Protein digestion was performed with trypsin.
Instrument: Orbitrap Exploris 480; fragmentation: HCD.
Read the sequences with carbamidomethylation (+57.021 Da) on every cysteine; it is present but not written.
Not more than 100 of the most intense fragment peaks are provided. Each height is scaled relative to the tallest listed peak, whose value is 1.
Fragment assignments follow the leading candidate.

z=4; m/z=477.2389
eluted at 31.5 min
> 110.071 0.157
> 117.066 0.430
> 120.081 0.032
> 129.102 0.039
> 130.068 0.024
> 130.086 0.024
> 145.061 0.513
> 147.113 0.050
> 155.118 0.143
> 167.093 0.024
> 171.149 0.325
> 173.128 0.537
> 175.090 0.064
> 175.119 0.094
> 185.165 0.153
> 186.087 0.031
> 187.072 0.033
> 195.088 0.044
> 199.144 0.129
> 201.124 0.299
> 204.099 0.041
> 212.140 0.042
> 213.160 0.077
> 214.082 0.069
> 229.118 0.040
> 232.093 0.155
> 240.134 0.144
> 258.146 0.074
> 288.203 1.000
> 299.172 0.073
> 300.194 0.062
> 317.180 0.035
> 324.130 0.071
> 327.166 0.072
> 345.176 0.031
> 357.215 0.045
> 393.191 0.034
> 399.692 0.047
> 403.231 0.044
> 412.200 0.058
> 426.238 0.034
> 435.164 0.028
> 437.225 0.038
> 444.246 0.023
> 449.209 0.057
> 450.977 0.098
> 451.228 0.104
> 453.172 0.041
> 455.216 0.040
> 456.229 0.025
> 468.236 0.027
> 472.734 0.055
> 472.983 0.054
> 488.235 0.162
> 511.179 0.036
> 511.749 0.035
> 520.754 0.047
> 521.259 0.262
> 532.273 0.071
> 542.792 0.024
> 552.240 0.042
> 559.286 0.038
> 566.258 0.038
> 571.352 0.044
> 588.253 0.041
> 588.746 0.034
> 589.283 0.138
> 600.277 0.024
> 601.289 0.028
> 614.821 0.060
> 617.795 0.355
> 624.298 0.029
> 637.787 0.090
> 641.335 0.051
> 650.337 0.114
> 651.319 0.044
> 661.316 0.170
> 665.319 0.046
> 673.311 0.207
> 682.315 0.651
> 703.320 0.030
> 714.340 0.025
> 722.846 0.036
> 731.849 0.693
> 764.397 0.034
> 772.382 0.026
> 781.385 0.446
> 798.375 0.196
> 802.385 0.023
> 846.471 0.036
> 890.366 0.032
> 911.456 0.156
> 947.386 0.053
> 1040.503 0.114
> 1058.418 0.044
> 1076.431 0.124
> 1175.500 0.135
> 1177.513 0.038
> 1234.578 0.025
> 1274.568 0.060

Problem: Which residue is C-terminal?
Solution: Arginine, symbol R.

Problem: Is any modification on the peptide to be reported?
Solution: Negative.

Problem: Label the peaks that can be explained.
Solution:
110.071	immonium H
117.066	a2
145.061	b2
167.093	int GH-CO
171.149	int VV-CO
173.128	int SI-CO
175.119	y1
185.165	int IV-CO
187.072	int EG
195.088	int GH
199.144	int VV
201.124	int SI
204.099	a3
213.160	int IV
214.082	b3-H2O
229.118	int VE
232.093	b3
240.134	int GSI-H2O
258.146	int GSI
288.203	y2
300.194	int SIV
317.180	a4
324.130	int EGH
327.166	b4-H2O
345.176	b4
357.215	int GSIV
393.191	y9 3+
399.692	y6 2+
403.231	y3
412.200	y10 3+
426.238	b5-H2O
444.246	b5
453.172	int EGHE
455.216	y11 3+
456.229	y7 2+
472.734	prec-H2O 4+
472.983	prec-NH3 4+
488.235	y12 3+
511.179	int HEED
511.749	y8-H2O 2+
520.754	y8 2+
521.259	y13 3+
532.273	y4
589.283	y9 2+
617.795	y10 2+
661.316	y5
673.311	y11-H2O 2+
682.315	y11 2+
722.846	y12-H2O 2+
731.849	y12 2+
772.382	y13-H2O 2+
781.385	y13 2+
798.375	y6
911.456	y7
1040.503	y8
1234.578	y10

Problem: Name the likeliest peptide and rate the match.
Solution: SGSIVVEGHELHEEDIR (confidence 0.99)